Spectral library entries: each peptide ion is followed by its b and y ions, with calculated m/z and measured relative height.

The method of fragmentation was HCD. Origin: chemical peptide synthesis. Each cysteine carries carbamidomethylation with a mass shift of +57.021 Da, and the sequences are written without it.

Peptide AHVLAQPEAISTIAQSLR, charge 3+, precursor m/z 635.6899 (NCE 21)
175.119;10 "y1"
209.103;7 "b2"
288.203;9 "y2"
308.172;5 "b3"
344.211;4 "y6++"
359.206;4 "b7++"
375.235;18 "y3"
394.735;7 "y7++"
421.256;6 "b4"
423.727;23 "b8++"
438.251;9 "y8++"
459.246;73 "b9++"
492.293;9 "b5"
494.793;6 "y9++"
503.294;31 "y4"
515.788;46 "b10++"
559.304;26 "b11++"
574.331;100 "y5"
609.828;5 "b12++"
620.352;65 "b6"
643.359;27 "y12++"
666.370;6 "b13++"
687.415;37 "y6"
701.888;11 "b14++"
707.388;9 "y13++"
765.917;5 "b15++"
788.462;44 "y7"
799.449;2 "y15++"
809.433;5 "b16++"
846.447;16 "b8"
875.495;77 "y8"
917.484;51 "b9"
988.579;14 "y9"
1030.568;15 "b10"
1059.616;13 "y10"
1117.600;5 "b11"
1188.658;2 "y11"
1218.648;4 "b12"

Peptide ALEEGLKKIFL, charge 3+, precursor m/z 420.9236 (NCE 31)
132.102;49 "y1"
185.128;39 "b2"
279.170;100 "y2"
409.779;46 "y7++"
474.300;49 "y8++"
520.349;26 "y4"
538.821;89 "y9++"
595.363;57 "y10++"
648.444;40 "y5"
818.550;35 "y7"
947.592;17 "y8"

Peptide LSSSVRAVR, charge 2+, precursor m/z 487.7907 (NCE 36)
175.119;100 "y1"
201.123;24 "b2"
274.187;4 "y2"
344.217;7 "y6++"
345.224;16 "y3"
387.733;6 "y7++"
431.249;26 "y8++"
630.357;12 "b6"
701.394;8 "b7"
774.458;5 "y7"
800.462;19 "b8"
861.490;5 "y8"

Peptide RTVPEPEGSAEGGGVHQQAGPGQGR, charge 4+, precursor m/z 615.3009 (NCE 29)
175.119;5 "y1"
232.140;10 "y2"
257.640;28 "y5++"
286.151;17 "y6++"
321.670;5 "y7++"
360.199;3 "y3"
385.699;5 "y8++"
417.220;10 "y4"
449.728;3 "y9++"
502.578;5 "y16+++"
514.273;50 "y5"
520.918;9 "b16+++"
563.604;10 "b17+++"
571.295;100 "y6"
606.291;26 "b18+++"
629.970;4 "b19+++"
642.332;61 "y7"
681.328;3 "b21+++"
753.364;22 "y16++"
770.390;23 "y8"
780.874;27 "b16++"
844.903;33 "b17++"
908.932;18 "b18++"
944.451;7 "b19++"
972.962;9 "b20++"

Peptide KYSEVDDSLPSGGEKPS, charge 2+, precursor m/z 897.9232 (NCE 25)
203.103;65 "y2"
292.166;24 "b2"
331.198;29 "y3"
379.198;7 "b3"
460.240;3 "y4"
508.240;13 "b4"
517.262;6 "y5"
574.283;10 "y6"
607.309;25 "b5"
661.315;6 "y7"
668.307;2 "b13++"
722.336;31 "b6"
732.828;3 "b14++"
752.344;1 "y15++"
758.368;100 "y8"
796.876;22 "b15++"
833.876;9 "y16++"
837.362;35 "b7"
845.402;20 "b16++"
871.452;11 "y9"
924.395;11 "b8"
958.484;27 "y10"
1037.479;78 "b9"
1073.511;18 "y11"
1134.531;3 "b10"
1188.538;16 "y12"
1221.563;4 "b11"
1278.585;2 "b12"
1287.606;5 "y13"

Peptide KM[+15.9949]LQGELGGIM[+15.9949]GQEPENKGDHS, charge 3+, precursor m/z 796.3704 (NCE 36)
106.050;3 "y1"
195.114;11 "b3++"
243.109;35 "y2"
276.138;13 "b2"
358.136;3 "y3"
415.157;21 "y4"
437.229;5 "b8++"
442.199;35 "y8++"
465.739;6 "b9++"
517.280;7 "b4"
522.281;5 "b10++"
543.252;23 "y5"
574.302;3 "b5"
595.799;3 "b11++"
599.260;7 "y11++"
657.295;24 "y6"
672.778;6 "y12++"
703.344;18 "b6"
786.338;15 "y7"
786.341;15 "y15++"
816.428;12 "b7"
873.450;6 "b8"
883.390;100 "y8"
907.405;4 "y17++"
930.471;39 "b9"
1012.433;14 "y9"
1043.555;21 "b10"
1197.513;14 "y11"
1344.548;3 "y12"

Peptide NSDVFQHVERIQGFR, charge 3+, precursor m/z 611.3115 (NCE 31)
175.119;7 "y1"
202.082;23 "b2"
317.109;18 "b3"
379.209;3 "y3"
388.730;5 "y6++"
416.178;5 "b4"
453.251;8 "y7++"
502.785;14 "y8++"
507.267;2 "y4"
571.315;40 "y9++"
606.791;1 "b10++"
620.352;2 "y5"
635.344;39 "y10++"
663.333;1 "b11++"
708.878;100 "y11++"
758.413;47 "y12++"
776.453;1 "y6"
815.926;71 "y13++"
859.442;26 "y14++"

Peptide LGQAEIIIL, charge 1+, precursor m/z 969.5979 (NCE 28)
245.186;4 "y2"
299.171;19 "b3"
370.208;10 "b4"
499.251;55 "b5"
612.335;100 "b6"
725.419;73 "b7"
838.503;26 "b8"

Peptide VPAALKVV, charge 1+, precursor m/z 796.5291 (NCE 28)
197.128;3 "b2"
217.155;1 "y2"
268.166;4 "b3"
339.203;34 "b4"
345.250;21 "y3"
452.287;58 "b5"
458.334;8 "y4"
529.371;6 "y5"
580.382;82 "b6"
600.408;2 "y6"
679.450;100 "b7"
697.461;11 "y7"

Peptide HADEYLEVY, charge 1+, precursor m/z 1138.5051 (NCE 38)
182.081;2 "y1"
209.103;100 "b2"
324.130;53 "b3"
453.173;72 "b4"
616.236;34 "b5"
729.320;14 "b6"
858.363;7 "b7"

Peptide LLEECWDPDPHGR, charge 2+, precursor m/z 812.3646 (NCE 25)
175.119;3 "y1"
227.175;21 "b2"
232.140;17 "y2"
356.218;13 "b3"
369.199;3 "y3"
466.252;91 "y4"
485.261;9 "b4"
570.238;10 "y9++"
581.279;3 "y5"
634.759;10 "y10++"
645.291;15 "b5"
678.332;100 "y6"
699.281;40 "y11++"
755.823;22 "y12++"
793.359;38 "y7"
831.371;11 "b6"
946.398;48 "b7"
979.438;34 "y8"
1139.469;28 "y9"
1158.477;26 "b9"
1268.511;24 "y10"
1392.589;12 "b11"
1397.554;21 "y11"
1449.610;2 "b12"